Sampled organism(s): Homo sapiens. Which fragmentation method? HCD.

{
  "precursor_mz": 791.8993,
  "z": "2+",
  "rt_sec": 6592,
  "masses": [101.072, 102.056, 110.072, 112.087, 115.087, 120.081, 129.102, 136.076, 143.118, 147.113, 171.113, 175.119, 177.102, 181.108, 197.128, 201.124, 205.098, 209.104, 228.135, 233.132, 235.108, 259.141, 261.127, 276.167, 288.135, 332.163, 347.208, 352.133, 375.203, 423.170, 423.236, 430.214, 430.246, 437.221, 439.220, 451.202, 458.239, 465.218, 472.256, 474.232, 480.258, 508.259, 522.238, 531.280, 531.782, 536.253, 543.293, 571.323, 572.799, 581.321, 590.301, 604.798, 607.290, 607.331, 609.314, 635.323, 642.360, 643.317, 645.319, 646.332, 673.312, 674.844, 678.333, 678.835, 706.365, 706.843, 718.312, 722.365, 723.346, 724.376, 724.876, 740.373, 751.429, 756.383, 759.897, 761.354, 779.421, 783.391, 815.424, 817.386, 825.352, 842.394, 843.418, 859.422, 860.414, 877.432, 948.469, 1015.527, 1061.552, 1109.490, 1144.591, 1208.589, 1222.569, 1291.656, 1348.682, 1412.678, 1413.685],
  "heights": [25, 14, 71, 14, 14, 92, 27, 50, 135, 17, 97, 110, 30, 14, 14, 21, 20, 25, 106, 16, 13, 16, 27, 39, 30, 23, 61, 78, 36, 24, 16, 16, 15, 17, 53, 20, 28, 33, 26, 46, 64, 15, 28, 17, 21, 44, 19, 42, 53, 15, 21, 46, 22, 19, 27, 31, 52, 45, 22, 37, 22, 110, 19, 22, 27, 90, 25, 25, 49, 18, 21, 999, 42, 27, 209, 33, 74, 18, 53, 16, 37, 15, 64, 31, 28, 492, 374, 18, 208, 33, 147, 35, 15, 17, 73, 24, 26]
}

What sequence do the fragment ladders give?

The precursor's neutral mass is 1581.784 Da, given m/z 791.8993 and charge 2+.

y ions, from the C-terminus, starting at water plus a proton (19.018):
y1 175.119: +156.101 = R
y2 276.167: +101.048 = T
y3 423.236: +147.069 = F
y4 480.258: +57.022 = G
y5 643.317: +163.059 = Y
y6 740.373: +97.056 = P
y7 877.432: +137.059 = H
y8 948.469: +71.037 = A
y9 1061.552: +113.083 = L/I
y10 1208.589: +147.037 = M(+15.99)
y12 1412.678: +204.089 = a mass that would fit F + G
Intact peptide (MH+) less the final y ion: 170.11 = a mass that would fit A + V, or G + L/I

b ladder, read from the N-terminal end, beginning with a proton (1.007):
b2 171.113: +170.106 = a mass that would fit A + V, or G + L/I
b3 228.135: +57.022 = G
b4 375.203: +147.068 = F
b5 522.238: +147.035 = M(+15.99)
b6 635.323: +113.085 = L/I
b7 706.365: +71.042 = A
b8 843.418: +137.053 = H

These singly charged ions give only part of the sequence: [gap 170.106]GFM(ox)LAHPYGFTR. Read L as L or I.

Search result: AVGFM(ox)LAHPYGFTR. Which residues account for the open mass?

170.106 Da is AV, whose residues add up to 170.106.
Whole peptide: calculated 1581.776 Da, measured 1581.784.

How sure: 0.99
Ions assigned: H immonium (110.072); R-NH3 immonium (112.087); F immonium (120.081); Y immonium (136.076); a2 (143.118); b2 (171.113); y1 (175.119); internal GF-CO (177.102); internal AH-CO (181.108); internal GF (205.098); internal AH (209.104); b3 (228.135); internal M(ox)L-CO (233.132); y2-NH3 (259.141); internal M(ox)L (261.127); y2 (276.167); internal M(ox)LA (332.163); a4 (347.208); internal GFM(ox) (352.133); b4 (375.203); y3 (423.236); y7-H2O++ (430.214); y7++ (439.220); internal VGFM(ox) (451.202); b5-CH4SO (458.239); internal GFM(ox)L (465.218); y4 (480.258); b5 (522.238); y9++ (531.280); y9++ 13C (531.782); b6-CH4SO (571.323); y10-CH4SO++ (572.799); y10++ (604.798); a6 (607.331); b6 (635.323); b7-CH4SO (642.360); y5 (643.317); y11-CH4SO++ (646.332); y12-CH4SO++ (674.844); y11++ (678.333); y11++ 13C (678.835); b7 (706.365); y12++ (706.843); y6-H2O (722.365); y6-NH3 (723.346); y13-CH4SO++ (724.376); y13-CH4SO++ 13C (724.876); y6 (740.373); y13++ (756.383); precursor-CH4SO++ (759.897); b8-CH4SO (779.421); a8 (815.424); b8 (843.418); y7-H2O (859.422); y7 (877.432); y8 (948.469); y9 (1061.552); y10-CH4SO (1144.591); y10 (1208.589); y11-CH4SO (1291.656); y12-CH4SO (1348.682); y12 (1412.678); y12 13C (1413.685)